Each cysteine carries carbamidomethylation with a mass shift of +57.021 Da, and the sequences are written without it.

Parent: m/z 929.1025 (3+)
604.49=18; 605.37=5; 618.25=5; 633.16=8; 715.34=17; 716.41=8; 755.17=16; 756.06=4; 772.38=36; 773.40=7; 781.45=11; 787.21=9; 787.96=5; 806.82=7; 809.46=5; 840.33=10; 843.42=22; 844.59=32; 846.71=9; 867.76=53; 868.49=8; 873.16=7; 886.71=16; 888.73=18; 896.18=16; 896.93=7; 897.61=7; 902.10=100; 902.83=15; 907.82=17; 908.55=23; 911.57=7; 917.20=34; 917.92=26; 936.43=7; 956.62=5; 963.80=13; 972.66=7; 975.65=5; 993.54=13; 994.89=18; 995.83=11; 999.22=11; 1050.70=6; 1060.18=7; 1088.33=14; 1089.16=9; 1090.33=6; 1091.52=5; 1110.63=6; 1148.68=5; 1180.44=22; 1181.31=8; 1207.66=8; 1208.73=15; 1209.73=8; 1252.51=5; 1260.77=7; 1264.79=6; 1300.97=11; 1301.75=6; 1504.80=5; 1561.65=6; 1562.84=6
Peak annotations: 618.25 -> y6, 715.34 -> y7 +P, 772.38 -> y8 +G, 843.42 -> y9 +A, 956.62 -> y10 +L, 1110.63 -> y12 +PG, 1207.66 -> y13 +P, 604.49 -> y13 2+, 1264.79 -> y14 +G, 633.16 -> y14 2+, 755.17 -> y16 2+ +PM[Oxidation], 840.33 -> y18 2+ +P[Oxidation]G, 888.73 -> y19 2+ +P, 917.20 -> y20 2+ +G, 994.89 -> y21 2+ +R, 1088.33 -> y23 2+ +GE, 1180.44 -> y25 2+ +PS, 787.21 -> y25 3+, 1208.73 -> y26 2+ +G, 1300.97 -> y28 2+ +PS, 867.76 -> y28 3+, 936.43 -> b10-NH3, 993.54 -> b11-NH3, 1561.65 -> b17-NH3, 886.71 -> y29 3+ or b19 2+, 716.41 -> y7 isotope, 773.40 -> y8 isotope, 1562.84 -> b17-NH3 isotope
Call: QGPSGPSGERGPP[Oxidation]GPM[Oxidation]GPPGLAGPP[Oxidation]GESGR (less likely); else QGPSGPSGERGPP[Oxidation]GP[Oxidation]MGPPGLAGPP[Oxidation]GESGR (less likely); else QGPSGPSGERGP[Oxidation]P[Oxidation]GPMGPPGLAGPP[Oxidation]GESGR (less likely)
Same sequence; the site is what is uncertain.
Measured neutral mass: 2784.286 Da

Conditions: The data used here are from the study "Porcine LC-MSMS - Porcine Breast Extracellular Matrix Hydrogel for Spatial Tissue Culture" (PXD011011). The sample comes from Sus scrofa domesticus. Experimental condition: material: decellularized breast fatty tissue extracellular matrix. The digest was prepared with trypsin. MS/MS acquired on LTQ Orbitrap Elite. The fragment scans are low resolution (about ±0.5 m/z).